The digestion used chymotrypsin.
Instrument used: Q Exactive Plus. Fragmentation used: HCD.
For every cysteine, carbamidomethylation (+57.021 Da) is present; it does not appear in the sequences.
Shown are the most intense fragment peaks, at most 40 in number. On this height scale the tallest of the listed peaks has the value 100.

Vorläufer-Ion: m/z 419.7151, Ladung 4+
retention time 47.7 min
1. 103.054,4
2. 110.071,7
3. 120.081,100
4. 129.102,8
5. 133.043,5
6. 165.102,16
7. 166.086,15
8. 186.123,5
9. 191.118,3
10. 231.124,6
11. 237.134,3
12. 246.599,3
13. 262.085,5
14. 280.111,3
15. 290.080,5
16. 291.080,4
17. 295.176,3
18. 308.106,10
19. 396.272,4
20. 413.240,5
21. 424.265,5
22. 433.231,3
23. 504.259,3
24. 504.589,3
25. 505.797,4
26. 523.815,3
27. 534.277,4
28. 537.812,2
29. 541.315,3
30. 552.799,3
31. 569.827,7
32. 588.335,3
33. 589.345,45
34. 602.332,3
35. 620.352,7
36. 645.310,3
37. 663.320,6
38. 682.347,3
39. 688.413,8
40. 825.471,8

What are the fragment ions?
[(120.081, "imm. F"), (589.345, "y5"), (166.086, "y1"), (308.106, "b2"), (688.413, "y6"), (825.471, "y7"), (110.071, "imm. H"), (620.352, "y12²⁺"), (569.827, "y11²⁺"), (262.085, "int(CE-CO)"), (424.265, "int(VPRA)"), (133.043, "imm. C(cam)"), (290.080, "int(CE)"), (413.240, "y7²⁺"), (186.123, "int(GK)"), (505.797, "y9²⁺"), (541.315, "y10²⁺"), (237.134, "int(HV)"), (504.589, "b14³⁺+i"), (504.259, "b14³⁺"), (280.111, "a2"), (295.176, "y5²⁺")]

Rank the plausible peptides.
FCETGAGKHVPRAVF, secure